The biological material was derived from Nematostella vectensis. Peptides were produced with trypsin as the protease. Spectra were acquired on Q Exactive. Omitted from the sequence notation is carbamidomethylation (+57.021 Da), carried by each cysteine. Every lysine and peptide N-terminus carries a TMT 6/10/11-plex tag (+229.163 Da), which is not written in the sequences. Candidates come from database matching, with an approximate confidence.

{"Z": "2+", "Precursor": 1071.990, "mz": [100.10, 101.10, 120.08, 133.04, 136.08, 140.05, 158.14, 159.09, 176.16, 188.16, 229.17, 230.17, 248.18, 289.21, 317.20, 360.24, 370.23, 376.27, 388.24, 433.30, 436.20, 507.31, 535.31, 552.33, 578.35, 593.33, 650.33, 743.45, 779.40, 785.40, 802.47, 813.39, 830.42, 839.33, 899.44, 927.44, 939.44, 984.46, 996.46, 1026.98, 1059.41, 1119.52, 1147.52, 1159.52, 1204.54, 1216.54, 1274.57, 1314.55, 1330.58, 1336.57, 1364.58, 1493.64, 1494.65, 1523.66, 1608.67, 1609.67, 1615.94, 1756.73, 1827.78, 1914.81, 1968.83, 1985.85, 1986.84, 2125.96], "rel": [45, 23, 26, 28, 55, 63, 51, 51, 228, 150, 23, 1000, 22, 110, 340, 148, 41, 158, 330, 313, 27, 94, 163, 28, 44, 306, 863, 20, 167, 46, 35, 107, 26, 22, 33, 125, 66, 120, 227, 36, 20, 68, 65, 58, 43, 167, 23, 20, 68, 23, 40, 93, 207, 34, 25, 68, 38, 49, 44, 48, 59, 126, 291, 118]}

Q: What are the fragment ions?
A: 376.27 = y1, 433.30 = y2, 593.33 = y3, 779.40 = y4, 939.44 = y5, 996.46 = y6, 1159.52 = y7, 1216.54 = y8, 1330.58 = y9, 1493.64 = y10, 1608.67 = y11, 317.20 = b1, 388.24 = b2, 535.31 = b3, 650.33 = b4, 813.39 = b5, 927.44 = b6, 984.46 = b7, 1147.52 = b8, 1204.54 = b9, 1364.58 = b10, 370.23 = b2-18, 289.21 = a1, 360.24 = a2, 507.31 = a3, 785.40 = a5, 899.44 = a6, 1119.52 = a8, 1336.57 = a10, 120.08 = imm. F, 133.04 = imm. C(cam), 136.08 = imm. Y, 159.09 = imm. W, 230.17 = cleaved tag

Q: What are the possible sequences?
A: {"SAFDYNGYGCWCGK": "99%"}